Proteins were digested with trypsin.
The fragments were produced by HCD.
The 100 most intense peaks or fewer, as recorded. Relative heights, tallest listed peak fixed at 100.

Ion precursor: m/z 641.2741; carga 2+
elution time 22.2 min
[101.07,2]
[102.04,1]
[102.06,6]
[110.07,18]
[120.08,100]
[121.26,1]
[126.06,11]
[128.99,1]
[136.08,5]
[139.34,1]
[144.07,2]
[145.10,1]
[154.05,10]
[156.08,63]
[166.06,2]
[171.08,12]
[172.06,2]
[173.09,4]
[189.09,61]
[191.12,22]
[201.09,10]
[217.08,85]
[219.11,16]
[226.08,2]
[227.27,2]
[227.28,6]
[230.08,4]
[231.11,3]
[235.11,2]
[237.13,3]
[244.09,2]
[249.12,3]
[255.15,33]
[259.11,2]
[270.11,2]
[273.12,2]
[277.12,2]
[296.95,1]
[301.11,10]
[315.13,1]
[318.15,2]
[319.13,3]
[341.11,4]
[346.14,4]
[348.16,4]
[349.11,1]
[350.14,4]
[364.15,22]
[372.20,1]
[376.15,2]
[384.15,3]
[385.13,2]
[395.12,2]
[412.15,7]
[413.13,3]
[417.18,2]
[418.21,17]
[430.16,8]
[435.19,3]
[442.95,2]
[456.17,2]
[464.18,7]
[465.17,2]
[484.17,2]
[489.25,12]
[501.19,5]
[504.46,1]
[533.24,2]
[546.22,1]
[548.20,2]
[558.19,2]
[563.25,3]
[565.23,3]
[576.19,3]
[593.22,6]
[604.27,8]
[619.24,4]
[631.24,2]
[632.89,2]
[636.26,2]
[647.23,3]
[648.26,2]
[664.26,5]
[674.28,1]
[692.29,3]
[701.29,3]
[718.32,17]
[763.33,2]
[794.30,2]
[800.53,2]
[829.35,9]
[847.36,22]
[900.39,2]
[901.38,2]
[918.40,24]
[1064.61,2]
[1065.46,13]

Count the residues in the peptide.
It has 11 residues.

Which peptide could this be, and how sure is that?
* SEFAENDAYVH (0.99)

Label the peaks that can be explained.
imm F (120.08), b(2) (217.08), y(1) (156.08), a(2) (189.09), y(2) (255.15), y(8) (918.40), y(7) (847.36), b(3) (364.15), int FA-CO (191.12), imm H (110.07), y(6) (718.32), y(3) (418.21), int FA (219.11), y(9) (1065.46), y(4) (489.25), int NDA (301.11), int AE (201.09), y(7)-H2O (829.35), int AEND (430.16), y(5) (604.27), int NDAY (464.18), imm E (102.06), imm Y (136.08), int EFA (348.16), int AE-CO (173.09), int ND (230.08), int DAY (350.14), b(3)-H2O (346.14), y(2)-H2O (237.13), int EF-CO (249.12), b(4) (435.19), y(6)-NH3 (701.29), y(8)-H2O (900.39), int EF-H2O (259.11), int AY (235.11), int EN-H2O (226.08), y(8)-H2O 13C (901.38), b(4)-H2O (417.18), int EF (277.12), int EN (244.09), y(9)++ (533.24), b(5)-H2O (546.22)

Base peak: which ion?
m/z 120.08, ion imm F, the immonium ion of phenylalanine.

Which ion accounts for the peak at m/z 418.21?
The peak at m/z 418.21 belongs to y(3), i.e. the last 3 residues (YVH), charge 1+.

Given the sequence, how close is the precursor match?
Theoretical m/z 641.2727; mass error +2.1 ppm.

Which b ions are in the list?
b2, b3 and b4.